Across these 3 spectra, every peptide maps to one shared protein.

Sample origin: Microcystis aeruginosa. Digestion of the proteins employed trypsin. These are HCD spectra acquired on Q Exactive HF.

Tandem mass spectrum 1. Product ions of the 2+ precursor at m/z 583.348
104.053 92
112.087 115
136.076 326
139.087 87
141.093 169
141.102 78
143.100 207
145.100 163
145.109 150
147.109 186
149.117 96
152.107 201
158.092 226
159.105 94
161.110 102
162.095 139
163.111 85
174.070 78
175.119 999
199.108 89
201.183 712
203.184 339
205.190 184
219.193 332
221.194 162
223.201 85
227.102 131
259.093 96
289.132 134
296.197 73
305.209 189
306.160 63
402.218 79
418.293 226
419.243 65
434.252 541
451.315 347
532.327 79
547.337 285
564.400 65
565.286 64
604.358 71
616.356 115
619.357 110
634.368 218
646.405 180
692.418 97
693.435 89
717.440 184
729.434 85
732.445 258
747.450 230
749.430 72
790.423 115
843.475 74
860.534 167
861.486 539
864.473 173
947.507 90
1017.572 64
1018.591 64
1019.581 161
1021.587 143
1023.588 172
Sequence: [iTRAQ8plex]-Q[Deamidated]LSLLMR, very strong
What each peak is: 104.05 immonium M, 112.09 immonium R-NH3, 158.09 y_1-NH3, 175.12 y_1, 289.13 y_2-NH3, 306.16 y_2, 402.22 y_3-NH3, 419.24 y_3, 434.25 b_1, 532.33 y_4, 547.34 b_2, 616.36 b_3-H2O, 619.36 y_5, 634.37 b_3, 729.43 b_4-H2O, 732.45 y_6, 747.45 b_4, 860.53 b_5

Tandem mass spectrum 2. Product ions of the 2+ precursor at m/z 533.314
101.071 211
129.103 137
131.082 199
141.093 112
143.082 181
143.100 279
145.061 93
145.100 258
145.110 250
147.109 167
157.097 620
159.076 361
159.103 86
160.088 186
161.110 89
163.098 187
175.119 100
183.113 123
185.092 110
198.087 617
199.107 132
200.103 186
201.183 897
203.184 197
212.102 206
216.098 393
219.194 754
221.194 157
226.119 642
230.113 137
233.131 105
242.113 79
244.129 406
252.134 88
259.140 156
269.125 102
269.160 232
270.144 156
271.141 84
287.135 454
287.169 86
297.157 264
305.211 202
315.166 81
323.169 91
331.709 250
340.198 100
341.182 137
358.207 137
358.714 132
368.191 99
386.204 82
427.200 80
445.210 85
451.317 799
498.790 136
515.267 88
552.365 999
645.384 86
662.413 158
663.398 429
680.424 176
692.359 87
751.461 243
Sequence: VGSAAQTK[iTRAQ8plex], very strong
What each peak is: 101.07 immonium Q, 129.10 a_2, 157.10 b_2, 198.09 int(GSA-H2O), 212.10 int(SAA-H2O), 216.10 int(GSA), 226.12 b_3-H2O, 230.11 int(SAA), 244.13 b_3, 271.14 int(AAQ), 287.14 int(GSAA), 287.17 a_4, 297.16 b_4-H2O, 305.21 intact tag, 315.17 b_4, 358.21 a_5, 368.19 b_5-H2O, 386.20 b_5, 451.32 y_1, 552.37 y_2, 662.41 y_3-H2O, 663.40 y_3-NH3, 680.42 y_3, 751.46 y_4

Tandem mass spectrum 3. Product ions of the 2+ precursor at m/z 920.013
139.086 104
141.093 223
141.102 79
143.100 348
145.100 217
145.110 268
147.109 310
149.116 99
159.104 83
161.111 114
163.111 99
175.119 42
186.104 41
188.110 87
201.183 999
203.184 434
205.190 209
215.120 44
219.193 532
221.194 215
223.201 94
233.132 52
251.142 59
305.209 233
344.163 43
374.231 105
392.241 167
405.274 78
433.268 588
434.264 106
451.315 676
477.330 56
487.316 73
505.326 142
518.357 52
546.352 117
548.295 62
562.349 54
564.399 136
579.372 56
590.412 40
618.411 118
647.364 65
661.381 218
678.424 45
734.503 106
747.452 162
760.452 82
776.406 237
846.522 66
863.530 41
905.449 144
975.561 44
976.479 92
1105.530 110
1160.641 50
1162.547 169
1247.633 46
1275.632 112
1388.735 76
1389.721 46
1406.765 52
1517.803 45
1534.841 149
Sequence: [iTRAQ8plex]-QLN[Deamidated]DEAEGLLK[iTRAQ8plex], very strong
What each peak is: 305.21 intact tag, 405.27 a_1, 433.27 b_1, 451.32 y_1, 518.36 a_2, 546.35 b_2, 564.40 y_2, 661.38 b_3, 734.50 y_4, 776.41 b_4, 846.52 y_5-NH3, 905.45 b_5, 976.48 b_6, 1105.53 b_7, 1160.64 y_8-H2O, 1162.55 b_8, 1247.63 a_9, 1275.63 b_9, 1389.72 y_10-NH3, 1406.77 y_10

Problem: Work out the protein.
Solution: ATP synthase subunit alpha (atpA, B0JWV1).

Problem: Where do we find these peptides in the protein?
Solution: QLSLLMR (273-279), VGSAAQTK (367-374), QLNDEAEGLLK (481-491).

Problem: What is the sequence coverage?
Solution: 26 of 502 residues, which is 5%.